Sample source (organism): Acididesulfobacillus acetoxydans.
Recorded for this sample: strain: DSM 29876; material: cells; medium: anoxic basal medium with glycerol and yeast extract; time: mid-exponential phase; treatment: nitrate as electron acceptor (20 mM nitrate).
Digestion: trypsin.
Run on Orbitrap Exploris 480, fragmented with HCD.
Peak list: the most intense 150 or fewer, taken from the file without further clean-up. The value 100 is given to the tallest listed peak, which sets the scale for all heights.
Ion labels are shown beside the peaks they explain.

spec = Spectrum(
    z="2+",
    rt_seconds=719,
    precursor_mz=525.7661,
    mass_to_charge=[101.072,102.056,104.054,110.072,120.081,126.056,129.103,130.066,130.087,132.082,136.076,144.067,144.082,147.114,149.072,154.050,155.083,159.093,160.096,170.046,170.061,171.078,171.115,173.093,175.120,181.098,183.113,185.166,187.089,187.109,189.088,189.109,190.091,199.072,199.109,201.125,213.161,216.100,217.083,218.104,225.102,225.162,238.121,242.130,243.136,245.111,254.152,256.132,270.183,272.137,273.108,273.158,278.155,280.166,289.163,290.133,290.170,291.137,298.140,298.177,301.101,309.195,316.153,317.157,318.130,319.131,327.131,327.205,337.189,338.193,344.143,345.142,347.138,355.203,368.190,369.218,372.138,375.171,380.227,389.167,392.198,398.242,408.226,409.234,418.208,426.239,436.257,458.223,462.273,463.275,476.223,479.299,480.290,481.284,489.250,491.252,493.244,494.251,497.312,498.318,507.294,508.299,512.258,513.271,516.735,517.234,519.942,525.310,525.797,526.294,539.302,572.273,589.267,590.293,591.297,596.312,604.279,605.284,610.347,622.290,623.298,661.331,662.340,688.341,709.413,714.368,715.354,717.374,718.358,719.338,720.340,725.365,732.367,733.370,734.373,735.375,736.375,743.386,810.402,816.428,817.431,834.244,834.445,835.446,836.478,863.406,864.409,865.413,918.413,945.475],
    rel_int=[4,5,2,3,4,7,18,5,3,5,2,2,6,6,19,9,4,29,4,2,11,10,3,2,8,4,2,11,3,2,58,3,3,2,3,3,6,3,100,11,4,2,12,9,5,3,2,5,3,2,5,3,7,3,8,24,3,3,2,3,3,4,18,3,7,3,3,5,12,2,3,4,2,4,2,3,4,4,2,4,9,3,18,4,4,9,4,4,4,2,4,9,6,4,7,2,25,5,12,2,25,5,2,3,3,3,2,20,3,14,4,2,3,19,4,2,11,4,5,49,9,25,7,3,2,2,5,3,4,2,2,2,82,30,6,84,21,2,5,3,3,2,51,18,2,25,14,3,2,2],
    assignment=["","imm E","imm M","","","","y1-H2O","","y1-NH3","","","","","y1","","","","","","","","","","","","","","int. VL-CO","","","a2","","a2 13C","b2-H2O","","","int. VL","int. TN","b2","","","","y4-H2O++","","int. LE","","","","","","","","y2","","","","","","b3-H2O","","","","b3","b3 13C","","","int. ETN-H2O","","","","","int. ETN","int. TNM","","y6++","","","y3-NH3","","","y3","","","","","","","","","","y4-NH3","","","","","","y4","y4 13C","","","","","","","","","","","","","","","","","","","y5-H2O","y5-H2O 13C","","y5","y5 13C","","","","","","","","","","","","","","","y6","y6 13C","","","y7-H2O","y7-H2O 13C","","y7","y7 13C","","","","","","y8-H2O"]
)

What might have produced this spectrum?
1. SEVLETNMK (0.99)
Looks chimeric with: WMAATAENR (2+, m/z 525.25): y1 175.120, y2 289.163, b2 318.130, b3 389.167, y3 418.208, y5 590.293, y6 661.331, y7 732.367, y8 863.406